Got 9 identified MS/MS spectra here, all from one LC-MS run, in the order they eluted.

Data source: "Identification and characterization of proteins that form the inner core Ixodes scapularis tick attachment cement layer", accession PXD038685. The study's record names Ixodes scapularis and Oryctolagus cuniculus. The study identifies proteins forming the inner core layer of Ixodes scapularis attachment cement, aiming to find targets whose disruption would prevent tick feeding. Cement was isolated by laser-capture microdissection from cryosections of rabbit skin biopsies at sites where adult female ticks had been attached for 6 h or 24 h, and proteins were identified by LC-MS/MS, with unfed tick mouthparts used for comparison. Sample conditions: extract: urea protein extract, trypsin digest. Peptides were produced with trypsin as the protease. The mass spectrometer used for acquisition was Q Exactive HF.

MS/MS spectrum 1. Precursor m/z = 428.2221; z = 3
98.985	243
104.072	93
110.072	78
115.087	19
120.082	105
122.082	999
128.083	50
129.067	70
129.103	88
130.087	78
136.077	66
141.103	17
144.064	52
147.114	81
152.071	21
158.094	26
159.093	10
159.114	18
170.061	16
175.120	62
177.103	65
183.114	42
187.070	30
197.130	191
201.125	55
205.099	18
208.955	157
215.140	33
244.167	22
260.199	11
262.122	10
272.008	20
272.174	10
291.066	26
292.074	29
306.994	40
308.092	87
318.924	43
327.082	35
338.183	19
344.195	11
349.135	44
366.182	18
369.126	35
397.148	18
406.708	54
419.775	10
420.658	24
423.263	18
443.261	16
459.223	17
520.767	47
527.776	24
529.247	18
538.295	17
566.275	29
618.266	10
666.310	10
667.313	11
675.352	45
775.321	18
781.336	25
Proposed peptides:
1. EIDIHHDYIK - 90%
Mods: none
Monoisotopic mass: 1281.6354 Da
Measured neutral mass: 1281.644 Da
Peak identities:
m/z 147.114: y1
m/z 260.199: y2
m/z 423.263: y3
m/z 538.295: y4
m/z 675.352: y5
m/z 338.183: y5^2
m/z 406.708: y6^2
m/z 520.767: y8^2
m/z 129.103: y1-H2O
m/z 130.087: y1-NH3
m/z 215.140: a2
m/z 110.072: Imm-H
m/z 136.077: Imm-Y

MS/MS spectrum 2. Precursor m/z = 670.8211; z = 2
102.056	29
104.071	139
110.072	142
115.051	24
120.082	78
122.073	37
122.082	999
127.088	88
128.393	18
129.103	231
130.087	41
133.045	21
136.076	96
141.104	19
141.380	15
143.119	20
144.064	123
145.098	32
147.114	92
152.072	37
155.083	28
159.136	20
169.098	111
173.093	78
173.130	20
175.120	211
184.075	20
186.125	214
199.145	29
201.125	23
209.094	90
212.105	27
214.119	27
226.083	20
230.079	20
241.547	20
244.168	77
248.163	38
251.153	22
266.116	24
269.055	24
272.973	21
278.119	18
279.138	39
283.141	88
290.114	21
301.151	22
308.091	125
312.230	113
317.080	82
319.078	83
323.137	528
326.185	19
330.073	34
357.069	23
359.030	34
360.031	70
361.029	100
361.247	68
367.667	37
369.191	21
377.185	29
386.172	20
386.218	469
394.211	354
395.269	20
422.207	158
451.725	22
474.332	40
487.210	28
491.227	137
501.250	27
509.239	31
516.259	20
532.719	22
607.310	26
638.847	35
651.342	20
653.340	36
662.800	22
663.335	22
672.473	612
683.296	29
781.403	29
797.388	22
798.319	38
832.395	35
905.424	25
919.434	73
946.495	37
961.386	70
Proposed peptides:
1. [Gln->pyro-Glu]-QPNVSYPADPNR - 99%
Mods: cyclisation to pyroglutamate on the N-terminus
Monoisotopic mass: 1339.6157 Da
From protein: Putative phosphatidylethanolamine-binding protein 1 (A0A4D5S1P6)
Location: 75-86
Organism: Ixodes scapularis
Measured neutral mass: 1339.628 Da
Peak identities:
m/z 175.120: y1
m/z 386.218: y3
m/z 501.250: y4
m/z 832.395: y7
m/z 919.434: y8
m/z 209.094: b2
m/z 323.137: b3
m/z 422.207: b4
m/z 509.239: b5
m/z 369.191: y3-NH3
m/z 491.227: b5-H2O
m/z 394.211: a4
m/z 283.141: int(NVS-H2O)
m/z 301.151: int(NVS)
m/z 136.076: Imm-Y

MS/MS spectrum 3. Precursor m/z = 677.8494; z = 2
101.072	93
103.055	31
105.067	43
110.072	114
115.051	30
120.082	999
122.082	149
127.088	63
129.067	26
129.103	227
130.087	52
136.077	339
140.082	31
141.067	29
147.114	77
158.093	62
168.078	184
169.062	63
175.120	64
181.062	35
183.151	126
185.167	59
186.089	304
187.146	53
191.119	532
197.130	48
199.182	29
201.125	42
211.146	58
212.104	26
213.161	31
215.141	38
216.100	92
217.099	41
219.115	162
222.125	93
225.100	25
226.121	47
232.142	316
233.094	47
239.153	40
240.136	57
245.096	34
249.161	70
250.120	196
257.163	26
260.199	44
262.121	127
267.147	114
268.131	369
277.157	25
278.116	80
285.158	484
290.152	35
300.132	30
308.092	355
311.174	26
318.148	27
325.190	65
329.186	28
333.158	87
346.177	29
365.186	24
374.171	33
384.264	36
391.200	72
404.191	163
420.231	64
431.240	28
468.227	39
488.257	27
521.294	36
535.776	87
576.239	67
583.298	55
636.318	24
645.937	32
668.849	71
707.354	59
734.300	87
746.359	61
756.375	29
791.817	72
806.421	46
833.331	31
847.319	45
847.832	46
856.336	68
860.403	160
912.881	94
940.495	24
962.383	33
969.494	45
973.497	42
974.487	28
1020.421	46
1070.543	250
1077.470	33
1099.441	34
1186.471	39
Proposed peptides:
1. QGVPLNYYC[Carbamidomethyl]IK - 99%
Mods: carbamidomethylation on C9
Monoisotopic mass: 1353.6751 Da
From protein: Hemelipoglycoprotein, putative (IscW_ISCW012424, B7QGE3)
Location: 1017-1027
Organism: Ixodes scapularis
Measured neutral mass: 1353.684 Da
Peak identities:
m/z 147.114: y1
m/z 260.199: y2
m/z 420.231: y3
m/z 583.298: y4
m/z 746.359: y5
m/z 860.403: y6
m/z 973.497: y7
m/z 1070.543: y8
m/z 535.776: y8^2
m/z 186.089: b2
m/z 285.158: b3
m/z 129.103: y1-H2O
m/z 130.087: y1-NH3
m/z 168.078: b2-H2O
m/z 169.062: b2-NH3
m/z 267.147: b3-H2O
m/z 268.131: b3-NH3
m/z 365.186: b4-NH3
m/z 101.072: a1
m/z 158.093: a2
m/z 257.163: a3
m/z 668.849: precursor-H2O^2
m/z 325.190: int(PLN)
m/z 391.200: int(LNY)
m/z 488.257: int(PLNY)
m/z 136.077: Imm-Y

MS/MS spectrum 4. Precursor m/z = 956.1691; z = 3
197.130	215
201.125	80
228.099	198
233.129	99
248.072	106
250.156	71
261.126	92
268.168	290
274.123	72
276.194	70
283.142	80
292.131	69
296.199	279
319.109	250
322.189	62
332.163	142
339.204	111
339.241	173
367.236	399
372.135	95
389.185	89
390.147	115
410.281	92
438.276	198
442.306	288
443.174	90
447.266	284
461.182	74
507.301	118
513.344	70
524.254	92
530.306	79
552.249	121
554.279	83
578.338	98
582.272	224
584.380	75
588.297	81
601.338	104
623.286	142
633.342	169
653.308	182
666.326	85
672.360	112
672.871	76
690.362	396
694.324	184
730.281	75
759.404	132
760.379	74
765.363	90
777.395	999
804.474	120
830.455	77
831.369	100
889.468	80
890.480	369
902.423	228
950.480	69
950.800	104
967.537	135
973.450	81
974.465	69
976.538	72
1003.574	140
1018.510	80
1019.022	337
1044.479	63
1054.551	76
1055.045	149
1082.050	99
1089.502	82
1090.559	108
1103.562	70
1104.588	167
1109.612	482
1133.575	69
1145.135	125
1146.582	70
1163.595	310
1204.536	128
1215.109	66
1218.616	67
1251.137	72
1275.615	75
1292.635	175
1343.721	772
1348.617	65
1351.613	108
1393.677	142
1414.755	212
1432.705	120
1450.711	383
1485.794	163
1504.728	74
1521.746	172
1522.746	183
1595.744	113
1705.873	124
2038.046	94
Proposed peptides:
1. APVVAYSAAPYAGYAAPAAHYGYAAPVVK - 90%
Mods: none
Monoisotopic mass: 2865.4490 Da
From protein: Uncharacterized protein (IscW_ISCW019776, B7PWU3)
Location: 33-61
Organism: Ixodes scapularis
Measured neutral mass: 2865.485 Da
Peak identities:
m/z 442.306: y4
m/z 513.344: y5
m/z 584.380: y6
m/z 804.474: y8
m/z 967.537: y9
m/z 1104.588: y10
m/z 1343.721: y13
m/z 672.360: y13^2
m/z 1414.755: y14
m/z 1485.794: y15
m/z 1705.873: y17
m/z 1019.022: y20^2
m/z 1054.551: y21^2
m/z 1133.575: y23^2
m/z 1215.109: y24^2
m/z 268.168: b3
m/z 367.236: b4
m/z 438.276: b5
m/z 601.338: b6
m/z 759.404: b8
m/z 830.455: b9
m/z 1090.559: b11
m/z 1218.616: b13
m/z 950.480: b20^2
m/z 250.156: b3-H2O
m/z 339.241: a4
m/z 410.281: a5
m/z 292.131: int(YAG)
m/z 296.199: int(PVV)
m/z 332.163: int(APY)
m/z 339.204: int(AAPV)
m/z 389.185: int(PYAG)
m/z 552.249: int(PYAGY)
m/z 623.286: int(PYAGYA)
m/z 1055.045: y21^2 iso1

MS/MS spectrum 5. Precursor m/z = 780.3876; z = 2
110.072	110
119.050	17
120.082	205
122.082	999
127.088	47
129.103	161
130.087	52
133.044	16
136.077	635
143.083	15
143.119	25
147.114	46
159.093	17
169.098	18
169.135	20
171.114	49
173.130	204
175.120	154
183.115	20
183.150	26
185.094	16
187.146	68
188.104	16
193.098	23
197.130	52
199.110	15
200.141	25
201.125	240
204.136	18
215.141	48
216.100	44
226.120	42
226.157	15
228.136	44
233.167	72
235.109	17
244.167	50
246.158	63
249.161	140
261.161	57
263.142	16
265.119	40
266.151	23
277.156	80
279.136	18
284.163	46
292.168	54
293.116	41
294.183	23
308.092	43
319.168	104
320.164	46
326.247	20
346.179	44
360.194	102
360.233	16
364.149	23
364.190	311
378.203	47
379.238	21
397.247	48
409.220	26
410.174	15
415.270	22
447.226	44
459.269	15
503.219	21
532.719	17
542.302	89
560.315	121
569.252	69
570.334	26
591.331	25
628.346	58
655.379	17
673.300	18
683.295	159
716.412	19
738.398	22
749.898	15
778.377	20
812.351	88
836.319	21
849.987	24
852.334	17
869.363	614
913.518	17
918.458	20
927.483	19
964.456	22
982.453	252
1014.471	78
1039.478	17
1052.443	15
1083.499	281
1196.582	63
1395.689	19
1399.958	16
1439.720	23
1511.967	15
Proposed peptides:
1. SLYLTLGENC[Carbamidomethyl]YAR - 99%
Mods: carbamidomethylation on C10
Monoisotopic mass: 1558.7450 Da
Measured neutral mass: 1558.761 Da
Peak identities:
m/z 175.120: y1
m/z 246.158: y2
m/z 409.220: y3
m/z 569.252: y4
m/z 683.295: y5
m/z 812.351: y6
m/z 869.363: y7
m/z 982.453: y8
m/z 1083.499: y9
m/z 1196.582: y10
m/z 201.125: b2
m/z 364.190: b3
m/z 852.334: y7-NH3
m/z 183.115: b2-H2O
m/z 346.179: b3-H2O
m/z 459.269: b4-H2O
m/z 560.315: b5-H2O
m/z 173.130: a2
m/z 143.119: int(LG-CO)
m/z 171.114: int(LG)
m/z 187.146: int(LT-CO)
m/z 197.130: int(LT-H2O)
m/z 215.141: int(LT)
m/z 235.109: int(YA)
m/z 249.161: int(LY-CO)
m/z 277.156: int(LY)
m/z 360.194: int(YLT-H2O)
m/z 378.203: int(YLT)
m/z 133.044: Imm-C(cam)
m/z 136.077: Imm-Y

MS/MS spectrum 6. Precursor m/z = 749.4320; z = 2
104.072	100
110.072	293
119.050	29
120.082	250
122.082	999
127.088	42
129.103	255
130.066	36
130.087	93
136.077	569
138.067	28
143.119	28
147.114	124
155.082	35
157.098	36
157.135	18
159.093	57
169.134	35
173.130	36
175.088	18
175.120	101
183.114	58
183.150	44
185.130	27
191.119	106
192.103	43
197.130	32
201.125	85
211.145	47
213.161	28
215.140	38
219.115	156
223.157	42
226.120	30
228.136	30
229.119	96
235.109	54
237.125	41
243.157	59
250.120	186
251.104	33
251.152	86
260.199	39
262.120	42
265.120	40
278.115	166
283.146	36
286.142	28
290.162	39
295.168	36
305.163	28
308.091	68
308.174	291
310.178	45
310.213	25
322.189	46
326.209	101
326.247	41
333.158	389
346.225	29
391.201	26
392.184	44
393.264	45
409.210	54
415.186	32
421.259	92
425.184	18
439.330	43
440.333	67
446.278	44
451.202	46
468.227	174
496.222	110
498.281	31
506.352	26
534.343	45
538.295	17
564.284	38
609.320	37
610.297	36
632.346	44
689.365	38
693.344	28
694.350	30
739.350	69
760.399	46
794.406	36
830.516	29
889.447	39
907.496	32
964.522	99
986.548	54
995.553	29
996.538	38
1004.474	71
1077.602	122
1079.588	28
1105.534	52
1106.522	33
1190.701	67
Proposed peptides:
1. VAHLLGLNAADLYK - 99%
Mods: none
Monoisotopic mass: 1496.8351 Da
Measured neutral mass: 1496.849 Da
Peak identities:
m/z 147.114: y1
m/z 310.178: y2
m/z 538.295: y4
m/z 794.406: y7
m/z 907.496: y8
m/z 964.522: y9
m/z 1077.602: y10
m/z 308.174: b3
m/z 421.259: b4
m/z 534.343: b5
m/z 129.103: y1-H2O
m/z 130.087: y1-NH3
m/z 290.162: b3-H2O
m/z 143.119: a2
m/z 393.264: a4
m/z 322.189: int(AHL)
m/z 392.184: int(DLY)
m/z 110.072: Imm-H
m/z 136.077: Imm-Y

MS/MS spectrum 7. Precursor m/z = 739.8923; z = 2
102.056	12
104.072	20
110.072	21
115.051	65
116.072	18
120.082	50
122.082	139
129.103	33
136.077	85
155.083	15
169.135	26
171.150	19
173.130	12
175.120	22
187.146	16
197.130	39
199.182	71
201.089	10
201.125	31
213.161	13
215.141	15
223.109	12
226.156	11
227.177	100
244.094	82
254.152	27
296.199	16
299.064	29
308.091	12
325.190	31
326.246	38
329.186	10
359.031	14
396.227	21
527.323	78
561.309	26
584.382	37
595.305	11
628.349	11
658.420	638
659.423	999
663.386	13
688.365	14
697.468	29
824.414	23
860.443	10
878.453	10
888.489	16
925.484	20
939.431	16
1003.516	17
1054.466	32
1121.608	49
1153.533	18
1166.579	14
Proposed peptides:
1. LLVVDDGTAAWYR - 90%
Mods: none
Monoisotopic mass: 1477.7565 Da
Measured neutral mass: 1477.770 Da
Peak identities:
m/z 175.120: y1
m/z 595.305: y4
m/z 824.414: y7
m/z 939.431: y8
m/z 1054.466: y9
m/z 1153.533: y10
m/z 227.177: b2
m/z 326.246: b3
m/z 199.182: a2
m/z 136.077: Imm-Y

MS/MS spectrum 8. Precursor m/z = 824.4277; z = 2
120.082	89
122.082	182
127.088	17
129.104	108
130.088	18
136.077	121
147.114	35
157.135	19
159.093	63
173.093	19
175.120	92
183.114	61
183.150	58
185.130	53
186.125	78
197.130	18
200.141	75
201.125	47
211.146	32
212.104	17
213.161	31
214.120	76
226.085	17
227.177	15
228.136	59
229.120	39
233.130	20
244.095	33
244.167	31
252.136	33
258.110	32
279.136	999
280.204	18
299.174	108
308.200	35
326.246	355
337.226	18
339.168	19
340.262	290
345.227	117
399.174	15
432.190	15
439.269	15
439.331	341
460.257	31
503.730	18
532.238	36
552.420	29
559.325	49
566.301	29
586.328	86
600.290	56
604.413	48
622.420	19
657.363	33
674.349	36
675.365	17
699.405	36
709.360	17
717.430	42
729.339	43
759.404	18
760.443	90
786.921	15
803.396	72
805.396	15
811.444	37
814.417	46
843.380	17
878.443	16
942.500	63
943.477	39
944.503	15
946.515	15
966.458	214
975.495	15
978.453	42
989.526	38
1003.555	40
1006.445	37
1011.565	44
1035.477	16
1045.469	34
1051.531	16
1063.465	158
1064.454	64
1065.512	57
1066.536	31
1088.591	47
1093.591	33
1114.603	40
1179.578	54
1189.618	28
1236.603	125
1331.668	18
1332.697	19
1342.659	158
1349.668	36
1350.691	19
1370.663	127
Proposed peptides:
1. LANLGNVYEDVDGLR - 99%
Mods: none
Monoisotopic mass: 1646.8264 Da
Measured neutral mass: 1646.841 Da
Peak identities:
m/z 175.120: y1
m/z 345.227: y3
m/z 460.257: y4
m/z 559.325: y5
m/z 674.349: y6
m/z 803.396: y7
m/z 966.458: y8
m/z 1179.578: y10
m/z 1236.603: y11
m/z 1349.668: y12
m/z 185.130: b2
m/z 299.174: b3
m/z 1331.668: y12-H2O
m/z 566.301: b6-NH3
m/z 157.135: a2
m/z 136.077: Imm-Y

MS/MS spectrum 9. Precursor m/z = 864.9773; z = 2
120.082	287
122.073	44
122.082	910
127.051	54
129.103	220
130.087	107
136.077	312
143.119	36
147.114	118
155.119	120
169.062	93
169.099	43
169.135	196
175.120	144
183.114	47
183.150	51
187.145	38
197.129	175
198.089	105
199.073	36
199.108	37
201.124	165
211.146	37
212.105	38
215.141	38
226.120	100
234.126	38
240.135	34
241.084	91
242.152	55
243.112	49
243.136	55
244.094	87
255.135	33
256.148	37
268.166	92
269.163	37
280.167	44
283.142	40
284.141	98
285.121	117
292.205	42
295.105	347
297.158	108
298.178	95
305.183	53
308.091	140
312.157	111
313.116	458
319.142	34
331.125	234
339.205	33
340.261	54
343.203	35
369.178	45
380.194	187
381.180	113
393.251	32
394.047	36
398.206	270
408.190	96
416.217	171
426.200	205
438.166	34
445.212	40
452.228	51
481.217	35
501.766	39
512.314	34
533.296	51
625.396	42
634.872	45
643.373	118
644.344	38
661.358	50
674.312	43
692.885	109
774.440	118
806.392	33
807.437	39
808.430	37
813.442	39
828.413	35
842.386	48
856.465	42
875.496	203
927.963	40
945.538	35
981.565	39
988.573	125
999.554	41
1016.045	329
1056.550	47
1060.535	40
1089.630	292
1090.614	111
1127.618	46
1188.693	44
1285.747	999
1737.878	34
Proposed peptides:
1. EGGSIPVTLTLQEVTGK - 99%
Mods: none
Monoisotopic mass: 1727.9305 Da
From protein: CNDP dipeptidase, putative (IscW_ISCW017703, B7PIM5)
Location: 414-430
Organism: Ixodes scapularis
Measured neutral mass: 1727.940 Da
Peak identities:
m/z 147.114: y1
m/z 305.183: y3
m/z 533.296: y5
m/z 661.358: y6
m/z 774.440: y7
m/z 875.496: y8
m/z 988.573: y9
m/z 1089.630: y10
m/z 1188.693: y11
m/z 1285.747: y12
m/z 643.373: y12^2
m/z 244.094: b3
m/z 331.125: b4
m/z 129.103: y1-H2O
m/z 130.087: y1-NH3
m/z 169.062: b2-H2O
m/z 313.116: b4-H2O
m/z 426.200: b5-H2O
m/z 856.465: precursor-NH3^2
m/z 280.167: int(SIP-H2O)
m/z 298.178: int(SIP)
m/z 343.203: int(TLQ)
m/z 512.314: int(PVTLT)
m/z 625.396: int(PVTLTL)